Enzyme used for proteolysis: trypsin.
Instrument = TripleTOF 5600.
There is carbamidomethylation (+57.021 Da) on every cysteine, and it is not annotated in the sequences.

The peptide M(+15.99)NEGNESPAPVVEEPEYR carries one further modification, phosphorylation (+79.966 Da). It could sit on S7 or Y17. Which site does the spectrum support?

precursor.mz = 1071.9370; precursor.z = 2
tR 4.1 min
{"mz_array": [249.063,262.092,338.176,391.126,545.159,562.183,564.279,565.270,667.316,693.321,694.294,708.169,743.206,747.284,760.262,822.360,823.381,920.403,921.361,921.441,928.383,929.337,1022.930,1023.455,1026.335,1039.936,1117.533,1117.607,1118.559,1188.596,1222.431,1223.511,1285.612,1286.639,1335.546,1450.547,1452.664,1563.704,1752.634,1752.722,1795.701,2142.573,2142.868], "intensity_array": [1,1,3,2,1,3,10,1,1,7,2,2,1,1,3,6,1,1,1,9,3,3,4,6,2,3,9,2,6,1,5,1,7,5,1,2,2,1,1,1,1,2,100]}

Localized to S7: M(+15.99)NEGNES(+79.97)PAPVVEEPEYR. It is S7, and not Y17, that fits y4 at 564.279, y7 at 921.441 and y9 at 1117.533.

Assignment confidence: 99%
Peaks accounted for: y2 at 338.176; b3 at 391.126; b5-NH3 at 545.159; b5 at 562.183; y4 at 564.279; y5 at 693.321; b7-H3PO4 at 760.262; y6 at 822.360; y7 at 921.441; parent-H3PO4²⁺ at 1022.930; b9 at 1026.335; parent-CH4SO²⁺ at 1039.936; y9 at 1117.533; y10 at 1188.596; b11 at 1222.431; b13 at 1450.547; y12 at 1452.664; y13-H2O at 1563.704; y15 at 1752.722; parent at 2142.868